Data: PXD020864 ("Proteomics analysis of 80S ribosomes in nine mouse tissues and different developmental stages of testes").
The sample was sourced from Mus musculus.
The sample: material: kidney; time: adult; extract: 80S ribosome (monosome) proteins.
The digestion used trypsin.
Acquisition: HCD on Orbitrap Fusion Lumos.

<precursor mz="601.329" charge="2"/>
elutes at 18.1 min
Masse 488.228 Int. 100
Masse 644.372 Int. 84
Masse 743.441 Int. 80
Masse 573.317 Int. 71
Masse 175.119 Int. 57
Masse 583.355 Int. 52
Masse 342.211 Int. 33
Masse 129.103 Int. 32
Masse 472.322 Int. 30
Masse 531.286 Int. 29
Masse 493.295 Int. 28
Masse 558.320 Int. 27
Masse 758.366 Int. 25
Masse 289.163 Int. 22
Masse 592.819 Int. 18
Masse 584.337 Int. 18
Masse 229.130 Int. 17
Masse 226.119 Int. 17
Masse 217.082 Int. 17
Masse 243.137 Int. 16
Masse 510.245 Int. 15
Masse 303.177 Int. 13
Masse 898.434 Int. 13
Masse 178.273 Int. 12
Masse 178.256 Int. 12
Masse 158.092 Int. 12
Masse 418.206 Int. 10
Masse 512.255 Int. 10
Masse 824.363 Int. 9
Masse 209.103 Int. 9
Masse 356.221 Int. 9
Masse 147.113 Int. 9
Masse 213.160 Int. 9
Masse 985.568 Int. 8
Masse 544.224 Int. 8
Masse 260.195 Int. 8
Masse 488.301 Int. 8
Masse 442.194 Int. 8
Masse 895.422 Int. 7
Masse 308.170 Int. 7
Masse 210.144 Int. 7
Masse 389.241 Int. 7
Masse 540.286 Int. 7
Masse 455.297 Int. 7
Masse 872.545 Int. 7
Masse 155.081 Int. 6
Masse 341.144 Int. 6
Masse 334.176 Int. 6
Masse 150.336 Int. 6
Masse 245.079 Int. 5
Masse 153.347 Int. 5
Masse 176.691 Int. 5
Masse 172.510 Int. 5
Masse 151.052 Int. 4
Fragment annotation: 175.119 = y1; 289.163 = y2; 418.206 = y3; 531.286 = y4; 644.372 = y5; 743.441 = y6; 985.568 = y8; 493.295 = y8^2; 217.082 = b2; 158.092 = y1-17; 442.194 = b4-17; 540.286 = b5-18; 592.819 = precursor-17^2; 342.211 = int. NKV; 455.297 = int. NKVL
Candidates, best first:
1. TDNKVLLENR - 99%
Modifications: none
Calculated mass: 1200.6463 Da
Matched intensity: 40%
Cleavages seen: 7 of 9
Source protein: Protein pelota homolog (Pelo, Q80X73)
Location: 228-237